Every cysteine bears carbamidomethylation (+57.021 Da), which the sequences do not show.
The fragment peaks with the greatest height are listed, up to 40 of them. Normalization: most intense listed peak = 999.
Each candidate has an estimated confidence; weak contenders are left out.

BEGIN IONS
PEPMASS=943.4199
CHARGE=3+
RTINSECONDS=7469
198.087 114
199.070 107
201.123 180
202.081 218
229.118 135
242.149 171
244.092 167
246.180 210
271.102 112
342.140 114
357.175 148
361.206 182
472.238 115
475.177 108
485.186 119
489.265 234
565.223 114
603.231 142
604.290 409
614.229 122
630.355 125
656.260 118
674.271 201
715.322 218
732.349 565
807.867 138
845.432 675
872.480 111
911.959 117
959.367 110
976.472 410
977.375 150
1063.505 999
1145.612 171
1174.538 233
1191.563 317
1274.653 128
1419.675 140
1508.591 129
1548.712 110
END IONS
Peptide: SNSADQASSESTVEDLQSM[Oxidation]IQDQDVK
Confidence: good
Modifications: oxidation on M19 | Explained intensity: 57% | Backbone bonds with an ion: 12 of 25 | Source protein: Kinectin 1 (KTN1, A0A671USX8) | Position in protein: 775-800 | Taxon: Sparus aurata | Order not fixed by the main ion series: S1-N2, S3-D5, S8-E10, S11-D15, L16-M19, V25-K26
Fragment annotation: 246.180 y(2), 361.206 y(3), 489.265 y(4), 604.290 y(5), 732.349 y(6), 845.432 y(7), 202.081 b(2), 475.177 b(5), 603.231 b(6), 674.271 b(7), 977.375 b(10), 1508.591 b(15), 472.238 y(4)-NH3, 715.322 y(6)-NH3, 271.102 b(3)-H2O, 342.140 b(4)-H2O, 656.260 b(7)-H2O, 959.367 b(10)-H2O, 201.123 internal TV, 229.118 internal VE, 242.149 internal LQ, 244.092 internal DQ, 357.175 internal DLQ

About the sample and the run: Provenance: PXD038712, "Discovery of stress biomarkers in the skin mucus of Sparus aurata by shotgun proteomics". Biological source: Sparus aurata. Digestion protease: trypsin. Acquisition instrument: Q Exactive.